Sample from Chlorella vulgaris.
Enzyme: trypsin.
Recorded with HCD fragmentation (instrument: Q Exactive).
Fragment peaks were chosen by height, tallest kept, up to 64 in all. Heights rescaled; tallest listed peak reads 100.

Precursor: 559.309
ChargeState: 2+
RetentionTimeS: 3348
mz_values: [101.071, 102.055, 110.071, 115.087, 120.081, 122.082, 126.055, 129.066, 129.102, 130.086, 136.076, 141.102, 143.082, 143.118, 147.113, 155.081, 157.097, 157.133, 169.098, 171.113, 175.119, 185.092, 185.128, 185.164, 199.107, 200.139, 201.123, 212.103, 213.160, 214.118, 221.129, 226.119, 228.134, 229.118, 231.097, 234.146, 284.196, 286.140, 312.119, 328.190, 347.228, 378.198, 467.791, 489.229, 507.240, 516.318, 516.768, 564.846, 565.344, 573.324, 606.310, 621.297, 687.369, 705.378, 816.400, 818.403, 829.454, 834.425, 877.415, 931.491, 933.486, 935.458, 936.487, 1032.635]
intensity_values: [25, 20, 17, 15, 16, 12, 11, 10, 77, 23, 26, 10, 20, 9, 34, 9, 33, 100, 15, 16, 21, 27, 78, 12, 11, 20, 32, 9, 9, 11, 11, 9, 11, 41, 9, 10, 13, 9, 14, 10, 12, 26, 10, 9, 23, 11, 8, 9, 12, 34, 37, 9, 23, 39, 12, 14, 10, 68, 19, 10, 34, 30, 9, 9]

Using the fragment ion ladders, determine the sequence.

The precursor has m/z 559.309 and charge 2+, which gives a neutral mass of 1116.603 Da.

In the y series, reading runs from the C-terminus and begins at water plus a proton (19.018):
y1 147.113: +128.095 = K
y2 234.146: +87.033 = S
y4 378.198: +144.052 = a gap (could be G + S, in either order)
y5 507.240: +129.042 = E
y6 606.310: +99.070 = V
y7 705.378: +99.068 = V
y8 834.425: +129.047 = E
y9 933.486: +99.061 = V
From the last y ion to the whole peptide (MH+): 184.12 = a gap (could be A + L/I, in either order)

From a start of one proton (1.007), the b ions read from the N-terminal end:
b2 185.128: +184.121 = a gap (could be A + L/I, in either order)
b3 284.196: +99.068 = V

Result: [184.121]VEVVE[144.052]SK, incomplete where a mass is shown.

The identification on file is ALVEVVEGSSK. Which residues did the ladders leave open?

The gap of 184.121 is AL, calculated 184.121.
The gap of 144.052 is GS, calculated 144.053.
The whole peptide comes to 1116.603 Da, against 1116.603 measured.

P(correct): 99%
Labelled peaks:
m/z 102.06: Imm-E
m/z 129.10: y1-H2O
m/z 130.09: y1-NH3
m/z 147.11: y1
m/z 157.13: a2
m/z 185.13: b2
m/z 234.15: y2
m/z 284.20: b3
m/z 286.14: int. VEG
m/z 378.20: y4
m/z 489.23: y5-H2O
m/z 507.24: y5
m/z 606.31: y6
m/z 687.37: y7-H2O
m/z 705.38: y7
m/z 834.43: y8
m/z 933.49: y9